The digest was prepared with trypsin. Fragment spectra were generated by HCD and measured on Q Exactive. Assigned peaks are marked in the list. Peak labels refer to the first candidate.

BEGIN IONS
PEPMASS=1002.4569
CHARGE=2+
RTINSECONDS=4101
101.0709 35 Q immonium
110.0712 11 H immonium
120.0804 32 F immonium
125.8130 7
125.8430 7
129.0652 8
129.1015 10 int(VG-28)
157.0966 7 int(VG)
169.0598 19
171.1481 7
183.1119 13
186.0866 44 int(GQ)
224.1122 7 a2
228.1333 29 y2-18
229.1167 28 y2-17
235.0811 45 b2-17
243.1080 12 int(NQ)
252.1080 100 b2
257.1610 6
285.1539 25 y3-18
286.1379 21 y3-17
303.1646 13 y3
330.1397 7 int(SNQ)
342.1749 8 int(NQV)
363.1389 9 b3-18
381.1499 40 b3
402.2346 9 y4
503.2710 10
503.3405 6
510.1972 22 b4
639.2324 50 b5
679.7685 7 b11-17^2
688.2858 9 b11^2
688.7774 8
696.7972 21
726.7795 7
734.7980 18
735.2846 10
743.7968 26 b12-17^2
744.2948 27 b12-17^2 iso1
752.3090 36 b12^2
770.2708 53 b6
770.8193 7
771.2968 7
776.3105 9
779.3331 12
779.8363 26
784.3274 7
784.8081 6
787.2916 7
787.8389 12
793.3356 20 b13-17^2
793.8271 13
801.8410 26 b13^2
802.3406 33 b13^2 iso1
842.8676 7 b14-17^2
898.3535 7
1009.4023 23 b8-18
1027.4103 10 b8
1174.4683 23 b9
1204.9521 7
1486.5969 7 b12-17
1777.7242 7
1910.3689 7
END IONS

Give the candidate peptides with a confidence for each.
NHEEEMKEFSNQVVGQV
Confidence: near certain, 99%
Close rivals: none

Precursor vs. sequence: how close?
A theoretical m/z of 1002.4600 puts the error at -3.1 ppm.